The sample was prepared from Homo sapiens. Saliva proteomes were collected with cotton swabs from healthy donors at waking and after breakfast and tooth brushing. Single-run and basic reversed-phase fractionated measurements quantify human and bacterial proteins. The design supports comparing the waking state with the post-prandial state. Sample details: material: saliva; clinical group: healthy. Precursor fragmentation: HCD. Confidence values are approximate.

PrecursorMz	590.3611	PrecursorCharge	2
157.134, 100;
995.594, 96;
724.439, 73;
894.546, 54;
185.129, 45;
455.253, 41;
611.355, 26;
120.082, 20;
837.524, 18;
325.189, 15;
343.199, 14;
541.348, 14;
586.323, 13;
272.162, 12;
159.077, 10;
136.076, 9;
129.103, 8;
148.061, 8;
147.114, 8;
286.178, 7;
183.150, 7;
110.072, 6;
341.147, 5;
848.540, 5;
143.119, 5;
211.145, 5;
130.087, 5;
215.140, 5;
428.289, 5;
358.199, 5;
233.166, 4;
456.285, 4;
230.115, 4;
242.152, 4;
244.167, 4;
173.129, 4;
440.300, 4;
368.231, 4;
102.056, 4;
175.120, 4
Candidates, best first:
#1 AITGILRPPLE (99%)
Chemical formula: C54H94N14O15
Error: +4.5 ppm
Bonds covered: 8 of 10
Source protein: Periplakin (PPL, O60437)
Location: 524-534
Protein's organism: Homo sapiens
Observed mass: 1178.708 Da
Peaks accounted for: E immonium (102.056), y1 (148.061), a2 (157.134), internal TG (159.077), internal PL-CO (183.150), b2 (185.129), internal PL (211.145), internal IT (215.140), internal ITG (272.162), b3 (286.178), b4-H2O (325.189), b4 (343.199), y3 (358.199), a5 (428.289), internal GILR (440.300), y4 (455.253), b5 (456.285), y5 (611.355), y6 (724.439), y7 (837.524), y8 (894.546), y9 (995.594)